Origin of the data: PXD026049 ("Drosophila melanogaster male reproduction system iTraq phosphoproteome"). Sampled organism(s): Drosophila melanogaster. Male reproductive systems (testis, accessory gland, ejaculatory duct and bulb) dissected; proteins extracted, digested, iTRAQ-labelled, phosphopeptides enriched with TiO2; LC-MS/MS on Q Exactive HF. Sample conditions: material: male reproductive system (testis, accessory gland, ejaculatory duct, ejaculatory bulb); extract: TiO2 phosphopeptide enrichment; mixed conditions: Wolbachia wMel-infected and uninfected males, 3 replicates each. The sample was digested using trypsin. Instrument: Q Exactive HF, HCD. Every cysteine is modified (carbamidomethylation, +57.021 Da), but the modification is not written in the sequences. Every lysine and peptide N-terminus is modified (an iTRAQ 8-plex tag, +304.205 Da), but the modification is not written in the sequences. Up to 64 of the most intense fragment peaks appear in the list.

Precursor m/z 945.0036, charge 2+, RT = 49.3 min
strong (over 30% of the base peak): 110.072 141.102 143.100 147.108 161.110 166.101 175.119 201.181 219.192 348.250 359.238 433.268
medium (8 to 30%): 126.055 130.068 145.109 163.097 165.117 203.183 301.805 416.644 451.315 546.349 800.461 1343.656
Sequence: QIAGNDADVNLDALR
Confidence: 0.90
Chemical formula: C72[13C]7H133N24[15N]O28; Precursor mass error: -1.6 ppm; Precursor neutral mass: 1887.993 Da; Order not fixed by the main ion series: A3-D8, V9-D12, A13-L14
Labelled peaks: 175.119 y1, 359.238 y3, 433.268 b1, 546.349 b2, 800.461 y7, 1343.656 y13